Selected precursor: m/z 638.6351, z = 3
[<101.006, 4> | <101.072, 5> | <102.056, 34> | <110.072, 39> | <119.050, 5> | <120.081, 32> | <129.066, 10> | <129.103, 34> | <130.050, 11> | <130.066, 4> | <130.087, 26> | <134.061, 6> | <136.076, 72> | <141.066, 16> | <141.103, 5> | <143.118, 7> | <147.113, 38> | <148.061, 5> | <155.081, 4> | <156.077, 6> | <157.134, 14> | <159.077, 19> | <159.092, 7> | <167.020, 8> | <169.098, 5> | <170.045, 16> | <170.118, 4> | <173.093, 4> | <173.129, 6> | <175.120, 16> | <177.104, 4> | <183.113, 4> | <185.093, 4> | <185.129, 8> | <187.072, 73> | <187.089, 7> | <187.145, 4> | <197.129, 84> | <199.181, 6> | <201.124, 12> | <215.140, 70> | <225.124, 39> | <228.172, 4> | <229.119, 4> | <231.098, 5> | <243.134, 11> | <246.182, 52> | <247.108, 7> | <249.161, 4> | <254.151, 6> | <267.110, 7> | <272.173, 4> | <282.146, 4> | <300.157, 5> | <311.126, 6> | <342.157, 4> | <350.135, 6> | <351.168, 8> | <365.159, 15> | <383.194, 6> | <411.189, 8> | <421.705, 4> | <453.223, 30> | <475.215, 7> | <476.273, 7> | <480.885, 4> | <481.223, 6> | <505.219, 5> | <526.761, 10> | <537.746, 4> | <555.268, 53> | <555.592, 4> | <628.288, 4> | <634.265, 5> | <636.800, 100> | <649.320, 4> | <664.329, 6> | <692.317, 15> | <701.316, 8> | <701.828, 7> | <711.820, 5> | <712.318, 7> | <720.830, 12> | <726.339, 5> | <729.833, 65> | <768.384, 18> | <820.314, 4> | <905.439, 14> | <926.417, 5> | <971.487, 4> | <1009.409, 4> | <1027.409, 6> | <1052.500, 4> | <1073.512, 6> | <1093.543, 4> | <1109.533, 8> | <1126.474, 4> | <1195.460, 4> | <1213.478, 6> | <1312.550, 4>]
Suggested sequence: GRELGEYGFHEYTEVK (strong, 90%)
Monoisotopic mass: 1912.8955 Da
Share of listed intensity explained: 67%
Bond coverage: 10 of 15
Protein: Aldehyde dehydrogenase 1A1 (ALDH1A1, P00352)
Residues: 475-490
Species: Homo sapiens
Stretches of unproven order: G1-L4, E11-Y12, T13-E14
Fragment matches: immonium E (102.056); immonium H (110.072); immonium F (120.081); y_1-H2O (129.103); y_1-NH3 (130.087); immonium Y (136.076); y_1 (147.113); internal GE-CO (159.077); internal GE (187.072); internal EV-CO (201.124); internal EL-CO (215.140); internal EL-H2O (225.124); y_2-H2O (228.172); internal EV (229.119); internal TE (231.098); internal EL (243.134); y_2 (246.182); internal HE (267.110); internal ELG-H2O (282.146); internal ELG (300.157); internal GFH (342.157); internal GEY (350.135); y_7²⁺ (453.223); y_4 (476.273); internal YGFH (505.219); y_8²⁺ (526.761); y_9²⁺ (555.268); y_10-NH3²⁺ (628.288); y_10²⁺ (636.800); y_11-H2O²⁺ (692.317); y_11²⁺ (701.316); y_12-H2O²⁺ (720.830); y_12²⁺ (729.833); y_6 (768.384); y_7 (905.439); y_8 (1052.500); y_9 (1109.533)

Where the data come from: The specimen is from Homo sapiens. Precursor fragmentation: HCD.